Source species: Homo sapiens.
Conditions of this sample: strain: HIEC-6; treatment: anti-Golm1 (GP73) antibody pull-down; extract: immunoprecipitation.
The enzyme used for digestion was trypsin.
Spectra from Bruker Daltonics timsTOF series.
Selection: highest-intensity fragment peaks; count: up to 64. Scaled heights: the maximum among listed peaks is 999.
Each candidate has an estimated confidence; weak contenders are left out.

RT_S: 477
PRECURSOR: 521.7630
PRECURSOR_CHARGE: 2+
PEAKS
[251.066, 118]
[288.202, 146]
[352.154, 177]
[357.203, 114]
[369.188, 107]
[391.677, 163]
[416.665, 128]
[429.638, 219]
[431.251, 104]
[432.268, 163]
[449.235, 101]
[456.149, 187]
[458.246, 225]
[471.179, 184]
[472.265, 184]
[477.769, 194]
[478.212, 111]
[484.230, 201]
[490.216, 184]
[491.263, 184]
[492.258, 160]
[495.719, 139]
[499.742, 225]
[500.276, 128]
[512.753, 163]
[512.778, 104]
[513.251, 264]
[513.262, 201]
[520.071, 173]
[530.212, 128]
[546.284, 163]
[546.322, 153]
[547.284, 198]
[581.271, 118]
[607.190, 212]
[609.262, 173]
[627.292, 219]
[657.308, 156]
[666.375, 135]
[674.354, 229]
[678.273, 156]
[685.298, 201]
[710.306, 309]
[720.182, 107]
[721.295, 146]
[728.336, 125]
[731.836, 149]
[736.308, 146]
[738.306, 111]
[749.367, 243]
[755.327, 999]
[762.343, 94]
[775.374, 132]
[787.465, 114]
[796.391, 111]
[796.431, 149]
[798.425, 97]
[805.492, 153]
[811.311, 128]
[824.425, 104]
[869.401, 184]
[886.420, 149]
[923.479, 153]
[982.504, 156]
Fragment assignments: y2 +LR = 288.202; y4 +EE = 546.284; y5 +Q = 674.354; b3 +[-17.0265]-QRT = 369.188; b6 +QEE = 755.327; y5-NH3 = 657.308; b5-NH3 = 609.262; b6-NH3 = 738.306; precursor-H2O++ = 512.753; precursor-NH3++ = 513.251
Likeliest peptide: [-17.0265]-QRTQEELR
Confidence: probable, 90%
Modified residues: cyclisation to pyroglutamate on the N-terminus; Calculated mass: 1041.5203 Da; Share of listed intensity explained: 23%; Bonds covered: 3 of 7; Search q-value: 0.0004; Species: Homo sapiens; Order not fixed by the main ion series: Q1-T3, L7-R8